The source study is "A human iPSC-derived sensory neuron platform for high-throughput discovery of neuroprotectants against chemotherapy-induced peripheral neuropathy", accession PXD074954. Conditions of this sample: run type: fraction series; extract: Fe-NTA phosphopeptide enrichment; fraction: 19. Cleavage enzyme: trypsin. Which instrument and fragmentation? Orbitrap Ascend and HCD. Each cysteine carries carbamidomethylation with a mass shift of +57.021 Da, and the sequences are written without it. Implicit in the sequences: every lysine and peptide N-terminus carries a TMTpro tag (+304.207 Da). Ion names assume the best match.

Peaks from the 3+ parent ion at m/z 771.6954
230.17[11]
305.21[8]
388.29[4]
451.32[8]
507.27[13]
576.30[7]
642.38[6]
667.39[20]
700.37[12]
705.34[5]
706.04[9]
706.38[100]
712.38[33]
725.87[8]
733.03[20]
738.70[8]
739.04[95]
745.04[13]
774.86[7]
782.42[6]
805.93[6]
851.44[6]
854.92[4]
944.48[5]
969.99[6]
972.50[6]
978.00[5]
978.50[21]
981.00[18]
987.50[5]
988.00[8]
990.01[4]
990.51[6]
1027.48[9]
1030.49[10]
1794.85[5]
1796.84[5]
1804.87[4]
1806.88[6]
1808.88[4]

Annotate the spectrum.
451.32 is y1, 667.39 is y3, 782.42 is y4, 507.27 is b2, 851.44 is y5-H3PO4, 642.38 is y6-H3PO4++, 854.92 is y9-H3PO4++, 576.30 is b3-H3PO4, 705.34 is b4-H3PO4, 774.86 is b8-H3PO4++, 739.04 is parent-H3PO4+++, 305.21 is tag ion

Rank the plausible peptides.
SDS[+79.9663]EEKS[+79.9663]DSEK
Reliability: 99%

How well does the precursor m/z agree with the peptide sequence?
Error in ppm: 0.0 (calculated m/z 771.6954).

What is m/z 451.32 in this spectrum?
m/z 451.32 is y1: the last residue (K), charge 1+.